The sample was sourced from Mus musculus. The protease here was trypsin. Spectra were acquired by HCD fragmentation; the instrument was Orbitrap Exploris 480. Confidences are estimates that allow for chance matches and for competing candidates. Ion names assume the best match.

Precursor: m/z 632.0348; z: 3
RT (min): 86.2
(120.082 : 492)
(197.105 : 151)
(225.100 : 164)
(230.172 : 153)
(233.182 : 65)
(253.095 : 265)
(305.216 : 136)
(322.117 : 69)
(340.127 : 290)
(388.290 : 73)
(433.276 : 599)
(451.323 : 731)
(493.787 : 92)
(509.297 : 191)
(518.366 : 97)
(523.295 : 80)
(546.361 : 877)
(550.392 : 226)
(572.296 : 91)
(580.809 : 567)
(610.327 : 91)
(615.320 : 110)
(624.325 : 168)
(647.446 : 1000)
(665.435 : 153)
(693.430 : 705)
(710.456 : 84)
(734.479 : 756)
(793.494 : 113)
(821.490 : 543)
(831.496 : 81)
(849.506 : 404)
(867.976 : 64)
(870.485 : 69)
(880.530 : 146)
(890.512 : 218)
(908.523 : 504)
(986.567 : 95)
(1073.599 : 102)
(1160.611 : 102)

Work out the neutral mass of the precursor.
Multiplying (m/z − 1.00728) by 3 gives a neutral mass of 1893.083 Da.

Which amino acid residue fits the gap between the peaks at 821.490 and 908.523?
The gap equals 87.033 and corresponds to serine (S), which has a residue mass of 87.032.

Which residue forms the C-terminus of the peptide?
It is lysine (K).

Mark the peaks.
120.082 imm. F; 197.105 internal SH-28; 225.100 internal SH; 253.095 internal HD; 305.216 whole tag; 322.117 internal SHD-18; 340.127 internal SHD; 433.276 b1; 451.323 y1; 493.787 y6(2+); 518.366 a2; 523.295 b6(2+); 546.361 b2; 550.392 y2; 572.296 b7-17(2+); 580.809 b7(2+); 615.320 b8-18(2+); 624.325 b8(2+); 647.446 y3; 665.435 a3; 693.430 b3; 734.479 y4; 793.494 a4; 821.490 b4; 831.496 y5-18; 849.506 y5; 880.530 a5; 890.512 b5-18; 908.523 b5; 986.567 y6; 1073.599 y7; 1160.611 b7

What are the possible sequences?
(tmtpro)-QLFQSHDSPVK(tmtpro)
Probability correct: 0.99